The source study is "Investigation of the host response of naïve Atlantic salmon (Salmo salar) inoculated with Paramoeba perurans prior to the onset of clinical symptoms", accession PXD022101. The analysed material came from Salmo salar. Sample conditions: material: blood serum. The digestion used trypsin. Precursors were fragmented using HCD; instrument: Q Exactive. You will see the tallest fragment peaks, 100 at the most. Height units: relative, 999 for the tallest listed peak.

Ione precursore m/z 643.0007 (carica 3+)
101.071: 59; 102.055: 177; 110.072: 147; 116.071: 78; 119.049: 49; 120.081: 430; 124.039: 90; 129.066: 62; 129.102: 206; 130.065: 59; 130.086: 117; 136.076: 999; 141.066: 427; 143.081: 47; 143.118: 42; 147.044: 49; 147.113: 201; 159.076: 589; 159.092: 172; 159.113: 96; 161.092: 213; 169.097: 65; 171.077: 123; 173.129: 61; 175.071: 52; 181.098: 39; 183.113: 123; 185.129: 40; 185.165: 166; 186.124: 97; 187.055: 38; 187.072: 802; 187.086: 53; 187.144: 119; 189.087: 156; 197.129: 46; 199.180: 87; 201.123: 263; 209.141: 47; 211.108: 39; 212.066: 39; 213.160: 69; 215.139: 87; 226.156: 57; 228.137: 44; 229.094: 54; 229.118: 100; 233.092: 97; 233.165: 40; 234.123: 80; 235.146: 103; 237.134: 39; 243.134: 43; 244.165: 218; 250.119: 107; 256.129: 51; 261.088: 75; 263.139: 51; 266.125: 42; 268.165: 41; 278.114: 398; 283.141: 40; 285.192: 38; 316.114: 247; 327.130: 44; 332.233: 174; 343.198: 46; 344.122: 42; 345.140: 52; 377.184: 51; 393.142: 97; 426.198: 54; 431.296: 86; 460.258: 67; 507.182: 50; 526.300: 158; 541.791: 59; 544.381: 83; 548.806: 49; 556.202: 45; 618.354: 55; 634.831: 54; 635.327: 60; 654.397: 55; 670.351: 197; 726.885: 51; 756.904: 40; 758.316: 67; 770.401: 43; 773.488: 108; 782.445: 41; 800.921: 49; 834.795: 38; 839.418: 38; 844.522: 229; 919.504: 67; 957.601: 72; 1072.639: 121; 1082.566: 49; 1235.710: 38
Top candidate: GEEVYNYDIATQLVK[Carbamidomethyl]K (90%)
Modifications: carbamidomethylation on K15 | Calculated mass: 1925.9735 Da | From protein: Hemopexin (hpxb, A0A1S3MVQ2)
Labelled peaks: imm. Y = 136.076; b2 = 187.072; a2 = 159.076; b3 = 316.114; y7 = 844.522; y1-H2O = 129.102; y1 = 147.113; imm. E = 102.055; y2 = 332.233; y9 = 1072.639; y1-NH3 = 130.086; y6 = 773.488; internal NYD = 393.142; y3 = 431.296; y4 = 544.381; y8 = 957.601; imm. Q = 101.071; y10++ = 618.354; internal VYN = 377.184; internal TQL = 343.198; internal YNYD = 556.202; y12++ = 756.904; y10 = 1235.710